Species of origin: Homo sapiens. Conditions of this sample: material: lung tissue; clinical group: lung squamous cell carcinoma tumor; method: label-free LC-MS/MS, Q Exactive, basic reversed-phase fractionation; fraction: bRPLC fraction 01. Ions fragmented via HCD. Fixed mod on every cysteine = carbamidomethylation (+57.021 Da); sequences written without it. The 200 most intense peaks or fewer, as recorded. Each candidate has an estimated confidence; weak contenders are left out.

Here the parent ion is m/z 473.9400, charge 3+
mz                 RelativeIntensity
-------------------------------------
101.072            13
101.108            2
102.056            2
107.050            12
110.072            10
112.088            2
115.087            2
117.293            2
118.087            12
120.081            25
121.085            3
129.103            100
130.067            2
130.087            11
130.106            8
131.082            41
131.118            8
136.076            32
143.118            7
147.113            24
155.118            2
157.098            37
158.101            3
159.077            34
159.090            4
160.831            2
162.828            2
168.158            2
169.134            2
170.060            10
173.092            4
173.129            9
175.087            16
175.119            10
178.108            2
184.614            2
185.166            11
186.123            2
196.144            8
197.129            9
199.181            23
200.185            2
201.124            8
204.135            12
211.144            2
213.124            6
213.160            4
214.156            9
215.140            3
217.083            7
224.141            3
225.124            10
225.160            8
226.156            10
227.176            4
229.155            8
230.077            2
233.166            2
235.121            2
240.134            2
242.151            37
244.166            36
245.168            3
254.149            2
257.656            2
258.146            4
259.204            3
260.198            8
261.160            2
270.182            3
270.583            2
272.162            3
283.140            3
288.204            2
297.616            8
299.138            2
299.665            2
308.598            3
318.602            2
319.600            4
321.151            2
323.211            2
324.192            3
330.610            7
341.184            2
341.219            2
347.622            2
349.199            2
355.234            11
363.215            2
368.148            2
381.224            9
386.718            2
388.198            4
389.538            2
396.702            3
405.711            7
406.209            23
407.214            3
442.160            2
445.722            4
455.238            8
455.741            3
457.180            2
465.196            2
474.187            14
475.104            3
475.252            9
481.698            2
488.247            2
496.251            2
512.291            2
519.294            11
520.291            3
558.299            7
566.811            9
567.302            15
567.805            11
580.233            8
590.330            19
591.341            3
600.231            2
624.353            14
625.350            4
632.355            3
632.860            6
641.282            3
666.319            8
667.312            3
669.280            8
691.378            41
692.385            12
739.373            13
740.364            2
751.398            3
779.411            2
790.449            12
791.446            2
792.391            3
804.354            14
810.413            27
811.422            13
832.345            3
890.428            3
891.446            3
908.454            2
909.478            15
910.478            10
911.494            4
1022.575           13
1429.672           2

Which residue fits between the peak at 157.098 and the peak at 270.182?
The distance between the peaks is 113.084, which fits the residue mass of leucine or isoleucine (L/I), 113.084.

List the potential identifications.
1. [+43.0058]-LLQLVADKDHPK (90%)

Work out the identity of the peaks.
147.113 y(1) | 244.166 y(2) | 381.224 y(3) | 496.251 y(4) | 624.353 y(5) | 739.373 y(6) | 810.413 y(7) | 405.711 y(7)^2+ | 909.478 y(8) | 455.238 y(8)^2+ | 1022.575 y(9) | 632.355 y(11)^2+ | 157.098 b(1) | 270.182 b(2) | 520.291 b(9)^2+ | 130.087 y(1)-NH3 | 226.156 y(2)-H2O | 363.215 y(3)-H2O | 792.391 y(7)-H2O | 396.702 y(7)-H2O^2+ | 566.811 y(10)-H2O^2+ | 567.302 y(10)-NH3^2+ | 129.103 a(1) | 341.219 internal-QLV | 355.234 internal-LQL | 101.072 imm(Q) | 101.108 imm(K) | 110.072 imm(H) | 130.106 a(1) isotope | 158.101 b(1) isotope | 245.168 y(2) isotope | 455.741 y(8)^2+ isotope | 567.805 y(10)-NH3^2+ isotope | 811.422 y(7) isotope | 910.478 y(8) isotope

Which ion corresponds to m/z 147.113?
At m/z 147.113: y(1), corresponding to the last residue (K), charge 1+.

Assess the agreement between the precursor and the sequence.
m/z (calc) = 473.9367; error = +7.0 ppm.

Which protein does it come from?
Isochorismatase domain-containing protein 1 (ISOC1, Q96CN7), residues 266 to 277.